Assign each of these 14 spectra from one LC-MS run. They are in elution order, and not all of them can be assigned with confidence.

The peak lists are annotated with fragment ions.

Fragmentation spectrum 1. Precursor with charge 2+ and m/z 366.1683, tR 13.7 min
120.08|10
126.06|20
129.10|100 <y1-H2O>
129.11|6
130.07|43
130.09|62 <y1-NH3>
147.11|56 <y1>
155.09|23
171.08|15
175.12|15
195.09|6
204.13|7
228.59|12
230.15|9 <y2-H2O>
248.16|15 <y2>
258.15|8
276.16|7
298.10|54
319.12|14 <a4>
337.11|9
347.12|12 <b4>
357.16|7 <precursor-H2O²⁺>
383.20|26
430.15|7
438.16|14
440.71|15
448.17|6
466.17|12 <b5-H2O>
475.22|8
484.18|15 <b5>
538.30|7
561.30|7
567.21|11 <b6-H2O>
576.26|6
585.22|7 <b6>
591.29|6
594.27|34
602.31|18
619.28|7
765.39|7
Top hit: DSSGHTK (0.45)

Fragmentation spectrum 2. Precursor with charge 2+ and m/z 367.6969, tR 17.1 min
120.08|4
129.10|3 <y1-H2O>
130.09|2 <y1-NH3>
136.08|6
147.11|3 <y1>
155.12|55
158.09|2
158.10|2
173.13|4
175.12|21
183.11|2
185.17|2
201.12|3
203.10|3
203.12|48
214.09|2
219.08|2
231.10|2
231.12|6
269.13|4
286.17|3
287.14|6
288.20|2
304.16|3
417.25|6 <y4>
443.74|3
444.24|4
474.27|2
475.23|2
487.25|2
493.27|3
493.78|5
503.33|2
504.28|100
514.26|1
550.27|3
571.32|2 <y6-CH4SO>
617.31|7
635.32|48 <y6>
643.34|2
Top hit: VAM(ox)NVGK (0.50)

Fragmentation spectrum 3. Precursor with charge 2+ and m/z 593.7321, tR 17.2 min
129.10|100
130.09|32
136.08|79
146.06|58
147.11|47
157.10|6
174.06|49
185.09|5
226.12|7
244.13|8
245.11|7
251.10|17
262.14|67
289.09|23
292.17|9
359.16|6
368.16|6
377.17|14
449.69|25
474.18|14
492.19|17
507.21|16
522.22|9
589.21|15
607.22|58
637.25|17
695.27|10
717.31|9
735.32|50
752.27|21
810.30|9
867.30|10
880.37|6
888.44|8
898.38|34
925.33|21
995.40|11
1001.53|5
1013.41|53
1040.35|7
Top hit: no peptide assigned

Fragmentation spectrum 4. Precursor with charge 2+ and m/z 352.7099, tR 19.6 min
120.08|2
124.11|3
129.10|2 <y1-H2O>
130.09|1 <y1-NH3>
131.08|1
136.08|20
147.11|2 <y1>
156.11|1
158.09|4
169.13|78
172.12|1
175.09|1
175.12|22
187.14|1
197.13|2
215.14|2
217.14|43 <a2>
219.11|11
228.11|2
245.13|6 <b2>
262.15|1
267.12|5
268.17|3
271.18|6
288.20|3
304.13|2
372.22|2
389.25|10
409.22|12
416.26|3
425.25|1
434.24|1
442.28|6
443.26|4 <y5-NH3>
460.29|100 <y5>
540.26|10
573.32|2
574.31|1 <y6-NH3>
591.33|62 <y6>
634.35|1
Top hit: LMGAGKK (0.40)

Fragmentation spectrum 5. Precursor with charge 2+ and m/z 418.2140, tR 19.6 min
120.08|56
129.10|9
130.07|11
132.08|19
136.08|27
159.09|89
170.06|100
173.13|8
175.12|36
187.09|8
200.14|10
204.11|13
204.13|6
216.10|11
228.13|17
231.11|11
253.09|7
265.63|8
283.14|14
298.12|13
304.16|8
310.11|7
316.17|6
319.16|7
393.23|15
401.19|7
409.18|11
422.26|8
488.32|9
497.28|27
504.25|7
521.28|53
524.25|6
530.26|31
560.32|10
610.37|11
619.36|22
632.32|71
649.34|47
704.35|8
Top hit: no peptide assigned

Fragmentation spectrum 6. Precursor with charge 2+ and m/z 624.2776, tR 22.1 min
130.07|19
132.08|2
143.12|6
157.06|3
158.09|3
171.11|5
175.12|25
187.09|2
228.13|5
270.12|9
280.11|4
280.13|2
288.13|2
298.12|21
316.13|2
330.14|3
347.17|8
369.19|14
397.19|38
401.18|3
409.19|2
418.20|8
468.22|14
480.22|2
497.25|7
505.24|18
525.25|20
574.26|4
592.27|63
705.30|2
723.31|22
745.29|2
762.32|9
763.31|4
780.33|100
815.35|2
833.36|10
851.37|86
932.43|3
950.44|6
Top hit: no peptide assigned

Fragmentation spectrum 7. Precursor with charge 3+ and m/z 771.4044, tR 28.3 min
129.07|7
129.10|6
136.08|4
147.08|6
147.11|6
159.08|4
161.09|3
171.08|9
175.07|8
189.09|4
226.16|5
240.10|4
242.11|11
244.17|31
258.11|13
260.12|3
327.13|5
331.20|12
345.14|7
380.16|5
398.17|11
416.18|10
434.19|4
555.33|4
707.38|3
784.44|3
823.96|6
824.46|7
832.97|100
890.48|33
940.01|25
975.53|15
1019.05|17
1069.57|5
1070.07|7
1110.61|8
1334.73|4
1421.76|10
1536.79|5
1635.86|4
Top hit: no confident match

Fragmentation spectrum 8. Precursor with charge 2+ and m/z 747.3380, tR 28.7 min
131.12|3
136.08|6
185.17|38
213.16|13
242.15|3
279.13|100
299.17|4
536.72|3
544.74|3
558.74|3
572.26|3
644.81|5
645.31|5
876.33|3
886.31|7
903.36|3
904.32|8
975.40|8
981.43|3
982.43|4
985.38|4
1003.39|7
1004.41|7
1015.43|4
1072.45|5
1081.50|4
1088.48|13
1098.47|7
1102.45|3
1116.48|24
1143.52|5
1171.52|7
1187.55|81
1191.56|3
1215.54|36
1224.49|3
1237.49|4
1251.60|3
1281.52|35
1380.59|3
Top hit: no confident match

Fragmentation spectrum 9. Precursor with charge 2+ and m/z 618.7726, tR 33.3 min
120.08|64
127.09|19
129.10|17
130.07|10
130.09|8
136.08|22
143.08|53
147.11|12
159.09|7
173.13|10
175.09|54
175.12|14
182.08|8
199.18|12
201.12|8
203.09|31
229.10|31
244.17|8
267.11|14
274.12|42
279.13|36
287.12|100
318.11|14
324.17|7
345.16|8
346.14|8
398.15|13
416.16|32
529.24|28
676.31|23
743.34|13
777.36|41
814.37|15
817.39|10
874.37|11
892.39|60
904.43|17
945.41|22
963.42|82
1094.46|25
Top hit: no peptide assigned

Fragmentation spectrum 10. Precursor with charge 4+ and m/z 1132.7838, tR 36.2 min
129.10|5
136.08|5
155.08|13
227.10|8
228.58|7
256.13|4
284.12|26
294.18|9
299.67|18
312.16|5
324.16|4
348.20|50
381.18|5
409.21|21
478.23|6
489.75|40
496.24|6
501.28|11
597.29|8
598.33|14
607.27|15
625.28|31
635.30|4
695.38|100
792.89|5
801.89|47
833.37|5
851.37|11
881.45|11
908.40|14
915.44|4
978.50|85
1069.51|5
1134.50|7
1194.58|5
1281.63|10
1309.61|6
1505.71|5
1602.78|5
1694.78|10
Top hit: none found

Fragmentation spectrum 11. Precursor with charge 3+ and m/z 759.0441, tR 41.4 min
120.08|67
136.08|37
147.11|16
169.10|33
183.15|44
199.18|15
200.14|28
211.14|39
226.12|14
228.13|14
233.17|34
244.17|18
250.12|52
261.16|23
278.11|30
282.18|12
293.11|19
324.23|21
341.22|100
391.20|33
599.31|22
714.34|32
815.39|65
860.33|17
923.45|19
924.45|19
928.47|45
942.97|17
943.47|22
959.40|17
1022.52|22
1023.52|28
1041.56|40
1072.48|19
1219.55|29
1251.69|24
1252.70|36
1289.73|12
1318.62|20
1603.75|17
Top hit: none found
Several fragments fit a peptide of similar m/z: FLEAGIYEVPIIITDSGNPPK, 3+, precursor 758.40. Ions: y1 (147.11) | y2 (244.17) | b2 (261.16) | y3 (341.22) | y6 (599.31) | y7 (714.34) | y8 (815.39) | b8 (923.45) | y9 (928.47) | b9 (1022.52) | y10 (1041.56) | y12 (1251.69)

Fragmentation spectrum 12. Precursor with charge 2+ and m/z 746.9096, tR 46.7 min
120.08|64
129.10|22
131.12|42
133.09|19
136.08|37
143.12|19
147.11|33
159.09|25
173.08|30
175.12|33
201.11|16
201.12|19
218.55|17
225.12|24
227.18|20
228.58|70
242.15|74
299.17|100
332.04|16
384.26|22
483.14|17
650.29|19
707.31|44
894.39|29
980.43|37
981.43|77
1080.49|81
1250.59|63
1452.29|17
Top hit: unassigned

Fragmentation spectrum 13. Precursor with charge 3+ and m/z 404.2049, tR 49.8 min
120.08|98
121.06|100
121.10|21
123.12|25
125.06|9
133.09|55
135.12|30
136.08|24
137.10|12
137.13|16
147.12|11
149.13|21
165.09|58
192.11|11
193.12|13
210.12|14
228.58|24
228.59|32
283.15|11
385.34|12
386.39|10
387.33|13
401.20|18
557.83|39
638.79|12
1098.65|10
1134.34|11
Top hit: unassigned

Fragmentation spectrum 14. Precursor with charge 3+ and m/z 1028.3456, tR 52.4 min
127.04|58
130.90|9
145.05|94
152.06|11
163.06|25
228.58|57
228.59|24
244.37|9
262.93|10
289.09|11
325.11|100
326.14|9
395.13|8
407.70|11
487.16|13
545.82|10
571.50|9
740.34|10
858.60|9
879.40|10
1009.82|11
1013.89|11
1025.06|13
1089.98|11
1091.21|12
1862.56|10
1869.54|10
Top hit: no confident match

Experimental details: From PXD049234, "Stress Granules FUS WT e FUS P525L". The sample is from Homo sapiens. Recorded for this sample: material: stress granule immunoprecipitate; genotype: FUS P525L; treatment: anti-GFP pull-down (GFP-G3BP1); stress: sodium arsenite 0.5 mM. The peptides come from proteins digested with trypsin. Acquisition: HCD on Orbitrap Exploris 480.